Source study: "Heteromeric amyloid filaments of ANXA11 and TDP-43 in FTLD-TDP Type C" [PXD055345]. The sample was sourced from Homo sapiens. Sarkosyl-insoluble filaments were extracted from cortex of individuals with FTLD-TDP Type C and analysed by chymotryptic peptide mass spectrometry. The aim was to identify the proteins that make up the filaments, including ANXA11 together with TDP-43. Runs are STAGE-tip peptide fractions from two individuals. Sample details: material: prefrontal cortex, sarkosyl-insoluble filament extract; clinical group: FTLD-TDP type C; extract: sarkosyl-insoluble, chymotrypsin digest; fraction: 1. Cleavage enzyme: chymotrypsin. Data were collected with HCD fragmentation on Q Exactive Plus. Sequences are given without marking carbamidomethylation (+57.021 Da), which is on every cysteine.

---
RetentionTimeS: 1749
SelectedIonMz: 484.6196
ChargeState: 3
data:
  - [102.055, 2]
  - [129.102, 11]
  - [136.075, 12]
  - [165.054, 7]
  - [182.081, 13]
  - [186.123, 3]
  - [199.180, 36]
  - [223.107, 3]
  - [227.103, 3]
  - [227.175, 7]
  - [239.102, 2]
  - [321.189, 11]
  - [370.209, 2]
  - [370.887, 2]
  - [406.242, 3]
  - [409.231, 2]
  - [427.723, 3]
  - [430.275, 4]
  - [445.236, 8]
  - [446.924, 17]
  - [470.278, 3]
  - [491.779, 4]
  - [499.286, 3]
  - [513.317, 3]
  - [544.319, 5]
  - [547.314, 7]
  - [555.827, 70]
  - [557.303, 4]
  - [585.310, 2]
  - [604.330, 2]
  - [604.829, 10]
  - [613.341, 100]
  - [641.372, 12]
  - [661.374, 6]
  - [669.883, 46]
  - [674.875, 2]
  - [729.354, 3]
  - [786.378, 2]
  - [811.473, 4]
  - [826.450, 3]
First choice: LLDKRANPNARAL
Posterior probability: 99%
Chemical formula: C62H110N22O18 | Calculated monoisotopic mass: 1450.8368 Da | Share of listed intensity explained: 80% | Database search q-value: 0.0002 | Taxon: Homo sapiens | Precursor neutral mass: 1450.837 Da
Assignments: 199.18 = a2 | 227.18 = b2 | 321.19 = y6++ | 370.89 = y10+++ | 406.24 = b7++ | 409.23 = y11+++ | 430.28 = y4 | 446.92 = y12+++ | 491.78 = y9++ | 513.32 = internal LDKR | 544.32 = y5 | 547.31 = b10++ | 555.83 = y10++ | 604.33 = y11-H2O++ | 604.83 = y11-NH3++ | 613.34 = y11++ | 641.37 = y6 | 661.37 = y12-NH3++ | 669.88 = y12++ | 811.47 = b7 | 826.45 = y8